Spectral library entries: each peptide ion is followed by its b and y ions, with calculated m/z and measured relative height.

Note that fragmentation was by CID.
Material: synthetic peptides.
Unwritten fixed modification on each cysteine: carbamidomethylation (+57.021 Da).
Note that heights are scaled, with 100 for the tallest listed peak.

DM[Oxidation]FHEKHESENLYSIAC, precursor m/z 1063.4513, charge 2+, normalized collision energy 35
363.1697 (1%) (y3)
410.1380 (1%) (b3)
450.2017 (3%) (y4)
547.1970 (3%) (b4)
579.2377 (1%) (b9++)
613.2650 (5%) (y5)
643.7590 (1%) (b10++)
661.7877 (1%) (y11++)
676.2396 (7%) (b5)
700.7804 (2%) (b11++)
725.8352 (3%) (y12++)
726.3491 (4%) (y6)
757.3224 (7%) (b12++)
790.3565 (1%) (y13++)
804.3345 (6%) (b6)
838.8541 (24%) (b13++)
840.3920 (13%) (y7)
858.8859 (2%) (y14++)
882.3701 (11%) (b14++)
932.4202 (4%) (y15++)
938.9122 (67%) (b15++)
941.3934 (2%) (b7)
969.4346 (1%) (y8)
974.4307 (100%) (b16++)
1070.4360 (4%) (b8)
1157.4680 (2%) (b9)
1185.5093 (1%) (y10)
1286.5106 (6%) (b10)
1322.5681 (6%) (y11)
1400.5536 (4%) (b11)
1450.6631 (7%) (y12)
1513.6376 (8%) (b12)
1579.7057 (2%) (y13)
1676.7009 (8%) (b13)
1716.7646 (1%) (y14)
1763.7330 (1%) (b14)
1863.8330 (1%) (y15)
1876.8170 (1%) (b15)
1947.8541 (1%) (b16)

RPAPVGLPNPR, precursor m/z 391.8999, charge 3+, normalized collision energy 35
163.1028 (1%) (b3++)
175.1190 (2%) (y1)
211.6292 (1%) (b4++)
242.1373 (32%) (y4++)
254.1611 (2%) (b2)
261.1634 (4%) (b5++)
272.1717 (1%) (y2)
289.6741 (3%) (b6++)
298.6794 (1%) (y5++)
325.1983 (1%) (b3)
327.1901 (3%) (y6++)
346.2161 (100%) (b7++)
394.7425 (1%) (b8++)
422.2510 (1%) (b4)
425.2507 (1%) (y8++)
451.7640 (2%) (b9++)
460.7693 (5%) (y9++)
483.2674 (60%) (y4)
500.2903 (1%) (b10++)
509.2956 (1%) (y10++)
521.3195 (6%) (b5)
578.3409 (12%) (b6)
596.3515 (1%) (y5)
653.3729 (3%) (y6)
691.4250 (11%) (b7)
752.4413 (1%) (y7)
849.4941 (1%) (y8)

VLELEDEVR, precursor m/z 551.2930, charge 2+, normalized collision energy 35
175.1190 (4%) (y1)
213.1598 (32%) (b2)
274.1874 (9%) (y2)
324.1534 (2%) (y5++)
342.2024 (20%) (b3)
403.2299 (4%) (y3)
445.2167 (7%) (y7++)
455.2864 (15%) (b4)
501.7588 (8%) (y8++)
518.2569 (21%) (y4)
584.3290 (9%) (b5)
647.2995 (39%) (y5)
699.3560 (3%) (b6)
760.3835 (48%) (y6)
828.3986 (5%) (b7)
889.4261 (100%) (y7)
927.4670 (6%) (b8)
1002.5102 (4%) (y8)

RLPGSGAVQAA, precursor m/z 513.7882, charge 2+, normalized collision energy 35
161.0921 (4%) (y2)
256.1530 (1%) (b5++)
270.1924 (12%) (b2)
289.1506 (6%) (y3)
367.2452 (1%) (b3)
369.7165 (10%) (b8++)
388.2191 (3%) (y4)
424.2667 (9%) (b4)
433.7458 (23%) (b9++)
459.2562 (1%) (y5)
469.2643 (100%) (b10++)
568.3202 (1%) (b6)
603.3097 (1%) (y7)
639.3573 (7%) (b7)
660.3311 (1%) (y8)
738.4257 (19%) (b8)
757.3839 (15%) (y9)
866.4843 (16%) (b9)
870.4680 (1%) (y10)
937.5214 (1%) (b10)

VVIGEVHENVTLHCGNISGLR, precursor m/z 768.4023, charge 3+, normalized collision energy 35
273.1739 (1%) (y5++)
288.2030 (1%) (y2)
312.2282 (1%) (b3)
330.1954 (1%) (y6++)
345.2245 (1%) (y3)
369.2496 (1%) (b4)
432.2347 (4%) (b8++)
432.2565 (4%) (y4)
438.7214 (1%) (y8++)
489.2562 (1%) (b9++)
498.2922 (4%) (b5)
507.2509 (12%) (y9++)
538.7904 (1%) (b10++)
545.3406 (2%) (y5)
563.7929 (3%) (y10++)
589.3142 (1%) (b11++)
597.3607 (4%) (b6)
614.3168 (8%) (y11++)
645.8563 (2%) (b12++)
659.3835 (3%) (y6)
663.8510 (1%) (y12++)
714.3857 (11%) (b13++)
716.4050 (17%) (y7)
720.8724 (10%) (y13++)
734.4196 (5%) (b7)
785.3937 (15%) (y14++)
794.4011 (7%) (b14++)
822.9117 (1%) (b15++)
853.9232 (67%) (y15++)
863.4622 (3%) (b8)
876.4356 (28%) (y8)
879.9332 (3%) (b16++)
903.4574 (35%) (y16++)
936.4753 (4%) (b17++)
967.9787 (15%) (y17++)
977.5051 (2%) (b9)
996.4894 (86%) (y18++)
1008.5020 (2%) (b19++)
1013.4945 (17%) (y9)
1053.0315 (100%) (y19++)
1065.0441 (3%) (b20++)
1076.5735 (5%) (b10)
1102.5657 (3%) (y20++)
1126.5786 (3%) (y10)
1177.6212 (2%) (b11)
1227.6262 (4%) (y11)
1290.7052 (6%) (b12)
1326.6947 (1%) (y12)
1427.7642 (1%) (b13)
1440.7375 (2%) (y13)
1569.7802 (1%) (y14)
1644.8163 (1%) (b15)
1706.8391 (1%) (y15)

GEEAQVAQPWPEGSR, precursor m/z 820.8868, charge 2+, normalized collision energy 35
262.1510 (1%) (y2)
316.1139 (2%) (b3)
319.1725 (4%) (y3)
387.1510 (4%) (b4)
448.2150 (1%) (y4)
514.2514 (1%) (y9++)
515.2096 (5%) (b5)
545.2678 (41%) (y5)
563.7856 (1%) (y10++)
614.2780 (23%) (b6)
627.8149 (3%) (y11++)
663.3335 (3%) (y12++)
685.3151 (22%) (b7)
727.8548 (2%) (y13++)
731.3471 (3%) (y6)
792.3761 (1%) (y14++)
813.3737 (16%) (b8)
828.3999 (100%) (y7)
910.4265 (3%) (b9)
956.4584 (29%) (y8)
1027.4956 (40%) (y9)
1096.5059 (32%) (b10)
1126.5640 (12%) (y10)
1193.5586 (1%) (b11)
1254.6226 (4%) (y11)
1322.6012 (3%) (b12)
1325.6597 (1%) (y12)
1379.6227 (1%) (b13)
1466.6547 (2%) (b14)

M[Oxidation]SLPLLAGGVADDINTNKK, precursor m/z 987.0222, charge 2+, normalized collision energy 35
348.1588 (4%) (b3)
389.2507 (4%) (y3)
445.2115 (1%) (b4)
490.2984 (2%) (y4)
558.2956 (1%) (b5)
559.2960 (2%) (y10++)
604.3413 (5%) (y5)
616.3175 (1%) (y12++)
671.3796 (4%) (b6)
708.3781 (3%) (y14++)
717.4254 (13%) (y6)
742.4167 (6%) (b7)
799.4382 (3%) (b8)
813.4465 (39%) (y16++)
832.4523 (16%) (y7)
856.4597 (2%) (b9)
869.9885 (4%) (y17++)
913.5045 (3%) (y18++)
913.9695 (3%) (b18++)
947.4792 (7%) (y8)
955.5281 (100%) (b10)
1018.5164 (13%) (y9)
1026.5652 (2%) (b11)
1117.5848 (4%) (y10)
1141.5922 (6%) (b12)
1174.6062 (8%) (y11)
1231.6277 (28%) (y12)
1256.6191 (4%) (b13)
1302.6648 (23%) (y13)
1369.7031 (2%) (b14)
1415.7489 (8%) (y14)
1483.7461 (1%) (b15)
1528.8330 (2%) (y15)
1584.7938 (1%) (b16)
1625.8857 (12%) (y16)
1698.8367 (1%) (b17)
1738.9697 (1%) (y17)
1826.9316 (1%) (b18)

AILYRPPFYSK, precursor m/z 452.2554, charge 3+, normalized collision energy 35
147.1128 (1%) (y1)
185.1284 (81%) (b2)
199.1077 (2%) (y3++)
234.1448 (1%) (y2)
298.2125 (20%) (b3)
309.1921 (2%) (b5++)
321.1683 (1%) (y5++)
357.7185 (1%) (b6++)
369.6947 (3%) (y6++)
397.2082 (1%) (y3)
406.2449 (1%) (b7++)
461.2758 (1%) (b4)
529.2769 (100%) (y8++)
544.2766 (1%) (y4)
561.3107 (1%) (b9++)
604.8268 (1%) (b10++)
617.3770 (2%) (b5)
641.3293 (2%) (y5)
642.3610 (8%) (y10++)
714.4297 (1%) (b6)
738.3821 (2%) (y6)
894.4832 (1%) (y7)

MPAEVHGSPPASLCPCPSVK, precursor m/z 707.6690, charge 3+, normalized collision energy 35
229.1005 (1%) (b2)
246.1812 (1%) (y2)
300.1376 (1%) (b3)
333.1574 (1%) (b6++)
333.2133 (1%) (y3)
344.1783 (8%) (y6++)
405.1842 (1%) (b8++)
424.1937 (14%) (y7++)
429.1802 (1%) (b4)
430.2660 (7%) (y4)
453.7105 (2%) (b9++)
480.7357 (4%) (y8++)
502.2369 (3%) (b10++)
524.2517 (5%) (y9++)
528.2487 (3%) (b5)
537.7555 (9%) (b11++)
581.2715 (13%) (b12++)
590.2966 (4%) (y5)
608.2966 (3%) (y11++)
637.8135 (23%) (b13++)
656.8231 (51%) (y12++)
665.3076 (4%) (b6)
687.3494 (100%) (y6)
700.3391 (2%) (y13++)
717.8289 (12%) (b14++)
722.3290 (1%) (b7)
728.8498 (2%) (y14++)
766.3552 (1%) (b15++)
797.3793 (1%) (y15++)
809.3610 (26%) (b8)
846.3705 (6%) (b16++)
847.3801 (55%) (y7)
906.4138 (1%) (b9)
911.4348 (1%) (y17++)
938.4130 (3%) (b18++)
946.9533 (3%) (y18++)
960.4641 (7%) (y8)
987.9471 (15%) (b19++)
995.4797 (15%) (y19++)
1003.4666 (1%) (b10)
1047.4962 (7%) (y9)
1074.5037 (6%) (b11)
1118.5333 (2%) (y10)
1161.5358 (5%) (b12)
1215.5861 (2%) (y11)
1274.6198 (7%) (b13)
1312.6388 (1%) (y12)
1399.6708 (1%) (y13)
1434.6504 (3%) (b14)
1456.6923 (1%) (y14)

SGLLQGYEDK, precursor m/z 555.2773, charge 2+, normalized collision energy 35
258.1448 (44%) (b3)
262.1397 (10%) (y2)
370.1665 (1%) (y6++)
371.2289 (31%) (b4)
391.1823 (10%) (y3)
426.7085 (8%) (y7++)
483.2505 (26%) (y8++)
499.2875 (32%) (b5)
511.7613 (4%) (y9++)
611.2672 (100%) (y5)
719.3723 (7%) (b7)
739.3257 (86%) (y6)
848.4149 (8%) (b8)
852.4098 (58%) (y7)
963.4418 (6%) (b9)
965.4938 (5%) (y8)
1022.5153 (1%) (y9)

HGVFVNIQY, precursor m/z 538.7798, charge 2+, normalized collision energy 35
182.0812 (26%) (y1)
195.0876 (1%) (b2)
221.1159 (1%) (b4++)
270.6501 (1%) (b5++)
294.1561 (3%) (b3)
310.1397 (31%) (y2)
327.6715 (5%) (b6++)
384.2136 (100%) (b7++)
423.2238 (5%) (y3)
441.2245 (10%) (b4)
448.2429 (48%) (b8++)
540.2929 (1%) (b5)
636.3351 (2%) (y5)
654.3358 (43%) (b6)
767.4199 (60%) (b7)
783.4036 (1%) (y6)
882.4720 (1%) (y7)
895.4785 (64%) (b8)
939.4935 (1%) (y8)